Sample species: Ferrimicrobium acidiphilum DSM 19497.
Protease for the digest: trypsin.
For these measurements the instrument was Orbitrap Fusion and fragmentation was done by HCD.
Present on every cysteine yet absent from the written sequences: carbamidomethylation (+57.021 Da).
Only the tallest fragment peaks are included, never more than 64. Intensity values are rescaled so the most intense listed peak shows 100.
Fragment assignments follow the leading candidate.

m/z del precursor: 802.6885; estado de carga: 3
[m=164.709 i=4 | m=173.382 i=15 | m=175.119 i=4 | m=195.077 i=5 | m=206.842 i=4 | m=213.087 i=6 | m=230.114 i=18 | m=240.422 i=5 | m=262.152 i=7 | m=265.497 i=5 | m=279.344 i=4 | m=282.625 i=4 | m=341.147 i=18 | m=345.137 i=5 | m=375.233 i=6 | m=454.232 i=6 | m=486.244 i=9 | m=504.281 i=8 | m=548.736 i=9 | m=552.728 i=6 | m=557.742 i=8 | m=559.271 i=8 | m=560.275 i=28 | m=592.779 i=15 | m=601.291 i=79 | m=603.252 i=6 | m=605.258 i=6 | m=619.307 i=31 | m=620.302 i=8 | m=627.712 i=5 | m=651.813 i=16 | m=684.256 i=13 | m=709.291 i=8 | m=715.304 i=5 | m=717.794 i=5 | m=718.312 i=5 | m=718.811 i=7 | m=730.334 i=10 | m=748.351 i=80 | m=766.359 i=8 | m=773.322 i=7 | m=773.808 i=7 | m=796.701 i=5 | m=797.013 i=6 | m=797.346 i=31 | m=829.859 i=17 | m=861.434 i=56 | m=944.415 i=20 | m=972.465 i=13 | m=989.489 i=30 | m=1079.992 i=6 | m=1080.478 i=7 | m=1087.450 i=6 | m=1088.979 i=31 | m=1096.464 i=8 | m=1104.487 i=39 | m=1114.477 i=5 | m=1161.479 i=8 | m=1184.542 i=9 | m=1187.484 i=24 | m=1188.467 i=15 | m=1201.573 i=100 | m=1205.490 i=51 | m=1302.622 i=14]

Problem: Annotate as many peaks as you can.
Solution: {"1201.573": "y10", "748.351": "y6", "601.291": "y10++", "861.434": "y7", "1205.490": "b10", "1088.979": "y18++", "797.346": "b7", "619.307": "y5", "989.489": "y8", "1187.484": "b10-H2O", "944.415": "b8", "230.114": "b2", "341.147": "PDQ internal", "829.859": "b14++", "651.813": "y11++", "592.779": "y10-NH3++", "1188.467": "b10-NH3", "1302.622": "y11", "972.465": "y8-NH3", "684.256": "b6", "730.334": "y6-H2O", "1184.542": "y10-NH3", "486.244": "y8-H2O++", "504.281": "y4", "709.291": "b12++", "262.152": "y2", "1080.478": "y18-NH3++", "773.322": "b13++", "375.233": "y3", "552.728": "b9++", "797.013": "precursor-NH3+++", "213.087": "b2-NH3", "454.232": "PDQL internal", "603.252": "b10++", "345.137": "b3", "175.119": "y1"}

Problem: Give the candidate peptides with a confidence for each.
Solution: TQDDSHIFCTPDQLEDELSR (almost certain)

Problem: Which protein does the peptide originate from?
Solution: Threonine--tRNA ligase (thrZ, A0A0D8FXE8), residues 381 to 400.